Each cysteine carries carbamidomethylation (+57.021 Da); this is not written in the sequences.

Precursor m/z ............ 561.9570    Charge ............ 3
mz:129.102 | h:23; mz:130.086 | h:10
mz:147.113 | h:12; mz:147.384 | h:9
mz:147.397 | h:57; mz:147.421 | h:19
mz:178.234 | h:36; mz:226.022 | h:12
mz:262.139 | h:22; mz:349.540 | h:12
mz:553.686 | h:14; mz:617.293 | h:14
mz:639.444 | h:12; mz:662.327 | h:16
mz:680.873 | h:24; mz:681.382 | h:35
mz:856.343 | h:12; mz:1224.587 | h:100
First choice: GEHHRPPLGQDVVDK
How sure: very likely
PTMs: none; Formula: C72H114N24O23; Precursor mass error: +0.2 ppm; Cleavages seen: 6 of 14; Protein match: Uncharacterized protein LOC113495061 isoform X1 (LOC113495061, A0A7E5VME9); Location: 403-417
Peak identities:
mz:129.102 | h:23 | id:y1-18; mz:130.086 | h:10 | id:y1-17
mz:147.113 | h:12 | id:y1; mz:147.384 | h:9 | id:none
mz:147.397 | h:57 | id:none; mz:147.421 | h:19 | id:none
mz:178.234 | h:36 | id:none; mz:226.022 | h:12 | id:none
mz:262.139 | h:22 | id:y2; mz:349.540 | h:12 | id:none
mz:553.686 | h:14 | id:none; mz:617.293 | h:14 | id:b5
mz:639.444 | h:12 | id:none; mz:662.327 | h:16 | id:b12^2
mz:680.873 | h:24 | id:y12^2; mz:681.382 | h:35 | id:none
mz:856.343 | h:12 | id:none; mz:1224.587 | h:100 | id:b11

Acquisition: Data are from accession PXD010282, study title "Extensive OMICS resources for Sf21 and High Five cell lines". The study's record names Spodoptera frugiperda and Trichoplusia ni. Sample conditions: strain: High Five; material: cells; extract: tryptic peptides, high pH reversed-phase prefractionated; method: MaxQuant Andromeda peak list, HCD FTMS. Cleaved with trypsin. Charge deconvolution was applied to those fragments whose charge was readable.